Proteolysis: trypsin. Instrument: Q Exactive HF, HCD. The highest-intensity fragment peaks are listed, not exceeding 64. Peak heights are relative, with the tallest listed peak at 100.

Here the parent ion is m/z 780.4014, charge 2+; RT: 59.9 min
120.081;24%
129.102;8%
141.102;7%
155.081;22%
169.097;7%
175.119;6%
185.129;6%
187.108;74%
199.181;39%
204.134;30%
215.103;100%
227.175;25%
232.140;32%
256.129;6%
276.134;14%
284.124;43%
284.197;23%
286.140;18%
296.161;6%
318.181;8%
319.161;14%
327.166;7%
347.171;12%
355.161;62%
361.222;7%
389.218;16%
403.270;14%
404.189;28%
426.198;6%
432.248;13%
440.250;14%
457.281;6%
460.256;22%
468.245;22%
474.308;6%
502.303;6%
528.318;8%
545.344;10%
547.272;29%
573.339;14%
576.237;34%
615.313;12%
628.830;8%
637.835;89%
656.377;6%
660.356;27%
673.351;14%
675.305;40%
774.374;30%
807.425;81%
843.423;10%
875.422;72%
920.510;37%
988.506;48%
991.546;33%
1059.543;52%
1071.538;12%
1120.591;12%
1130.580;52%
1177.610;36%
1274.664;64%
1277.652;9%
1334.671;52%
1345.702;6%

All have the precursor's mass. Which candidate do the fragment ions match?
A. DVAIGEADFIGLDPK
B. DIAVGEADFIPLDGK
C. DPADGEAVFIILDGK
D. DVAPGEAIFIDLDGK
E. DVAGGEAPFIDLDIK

Option D: DVAPGEAIFIDLDGK.

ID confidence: almost certain, 99%
Identified fragments: immonium F at 120.081 | y1-H2O at 129.102 | internal-AP-CO at 141.102 | internal-PG at 155.081 | internal-AP at 169.097 | internal-AI at 185.129 | a2 at 187.108 | y2 at 204.134 | b2 at 215.103 | internal-PGE at 284.124 | b3 at 286.140 | y3 at 319.161 | internal-APGE at 355.161 | y4 at 432.248 | internal-PGEAI at 468.245 | y5 at 547.272 | internal-PGEAIF at 615.313 | y12-H2O²⁺ at 628.830 | y12²⁺ at 637.835 | y6 at 660.356 | y13²⁺ at 673.351 | y7 at 807.425 | y8 at 920.510 | y9 at 991.546 | y10 at 1120.591 | y11 at 1177.610 | y12 at 1274.664 | y13 at 1345.702
Apparently also in the isolation window: ILGFAALTVVGDGDGR [z=2] - y1 at 175.119 | b2 at 227.175 | y2 at 232.140 | b3 at 284.197 | y4 at 404.189 | b5 at 502.303 | b6 at 573.339 | y6 at 576.237 | y7 at 675.305 | y8 at 774.374 | y9 at 875.422 | y10 at 988.506 | y11 at 1059.543 | y12 at 1130.580 | y13 at 1277.652 | y14 at 1334.671